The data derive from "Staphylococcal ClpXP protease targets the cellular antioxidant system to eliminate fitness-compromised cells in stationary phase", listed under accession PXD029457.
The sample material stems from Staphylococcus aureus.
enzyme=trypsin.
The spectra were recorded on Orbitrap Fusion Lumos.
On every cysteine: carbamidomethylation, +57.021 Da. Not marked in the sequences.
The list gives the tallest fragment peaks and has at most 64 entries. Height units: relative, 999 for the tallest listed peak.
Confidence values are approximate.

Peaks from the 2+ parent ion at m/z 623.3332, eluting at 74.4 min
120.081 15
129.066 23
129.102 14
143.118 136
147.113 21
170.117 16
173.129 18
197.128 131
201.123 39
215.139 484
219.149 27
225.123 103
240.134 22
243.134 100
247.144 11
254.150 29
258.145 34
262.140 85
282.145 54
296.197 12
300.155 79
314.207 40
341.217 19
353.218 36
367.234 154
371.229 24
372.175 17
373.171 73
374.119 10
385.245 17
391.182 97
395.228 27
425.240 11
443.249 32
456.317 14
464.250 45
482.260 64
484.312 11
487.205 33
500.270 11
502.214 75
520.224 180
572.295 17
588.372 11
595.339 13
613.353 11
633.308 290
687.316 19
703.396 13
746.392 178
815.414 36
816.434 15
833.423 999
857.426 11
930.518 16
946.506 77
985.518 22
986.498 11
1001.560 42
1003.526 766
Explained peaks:
- y1-H2O, 129.102
- y1, 147.113
- internal IS-CO, 173.129
- internal IS, 201.123
- a2, 215.139
- b2-H2O, 225.123
- internal GIS-H2O, 240.134
- b2, 243.134
- internal GIS, 258.145
- y2, 262.140
- b3-H2O, 282.145
- internal ISL-H2O, 296.197
- b3, 300.155
- internal ISL, 314.207
- internal IGIS, 371.229
- internal LEE, 372.175
- y3-H2O, 373.171
- internal EED, 374.119
- y3, 391.182
- b4-H2O, 395.228
- internal SLLE, 443.249
- b5-H2O, 482.260
- internal LEED, 487.205
- b5, 500.270
- y4-H2O, 502.214
- y4, 520.224
- b6-H2O, 595.339
- b6, 613.353
- y5, 633.308
- y6, 746.392
- y7-H2O, 815.414
- y7, 833.423
- y8, 946.506
- y9-H2O, 985.518
- y9-NH3, 986.498
- y9, 1003.526
Putative peptide: EIGISLLEEDK
Certainty: firm, 99%
Modified residues: none; Monoisotopic mass: 1244.6500 Da; Cleavages seen: 9 of 10; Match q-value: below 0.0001; Precursor neutral mass: 1244.652 Da